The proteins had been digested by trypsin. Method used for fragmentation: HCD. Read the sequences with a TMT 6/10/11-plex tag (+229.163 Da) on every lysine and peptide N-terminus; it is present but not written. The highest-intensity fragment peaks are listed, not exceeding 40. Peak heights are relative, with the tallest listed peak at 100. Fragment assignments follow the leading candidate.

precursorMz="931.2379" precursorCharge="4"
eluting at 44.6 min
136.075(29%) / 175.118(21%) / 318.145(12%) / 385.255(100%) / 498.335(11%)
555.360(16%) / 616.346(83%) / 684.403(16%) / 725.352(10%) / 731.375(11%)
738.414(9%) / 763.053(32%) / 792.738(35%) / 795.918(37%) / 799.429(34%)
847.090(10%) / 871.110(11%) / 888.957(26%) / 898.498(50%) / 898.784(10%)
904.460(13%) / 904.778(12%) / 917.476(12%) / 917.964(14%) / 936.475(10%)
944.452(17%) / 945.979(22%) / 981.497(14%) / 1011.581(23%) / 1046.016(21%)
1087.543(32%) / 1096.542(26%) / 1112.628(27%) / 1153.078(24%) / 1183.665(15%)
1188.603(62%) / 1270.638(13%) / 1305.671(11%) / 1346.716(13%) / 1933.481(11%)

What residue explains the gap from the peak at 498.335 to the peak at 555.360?
Taking the difference yields 57.025, in agreement with glycine (G), residue mass 57.021.

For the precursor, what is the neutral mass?
The expression (m/z − 1.00728) × 4 evaluates to 3720.922 Da.

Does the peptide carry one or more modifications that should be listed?
No, there is none to report.

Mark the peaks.
- 175.118: y1+ +R
- 385.255: y3+ +PI
- 498.335: y4+ +I
- 555.360: y5+ +G
- 684.403: y6+ +E
- 799.429: y7+ +D
- 898.498: y8+ +V
- 1011.581: y9+ +L
- 1112.628: y10+ +T
- 1183.665: y11+ +A
- 1346.716: y12+ +Y
- 616.346: b8++
- 795.918: b11++ +PFD
- 888.957: b12++ +W
- 917.476: b13++ +G
- 945.979: b14++ +G
- 981.497: b15++ +A
- 1046.016: b16++ +E
- 1096.542: b17++ +T
- 1153.078: b18++ +L
- 1188.603: b19++ +A
- 1087.543: b17-H2O++
- 136.075: immonium Y

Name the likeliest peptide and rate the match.
AEMAAGNKPFDWGGAETLAYATLVDEGIPIR, probable, 90%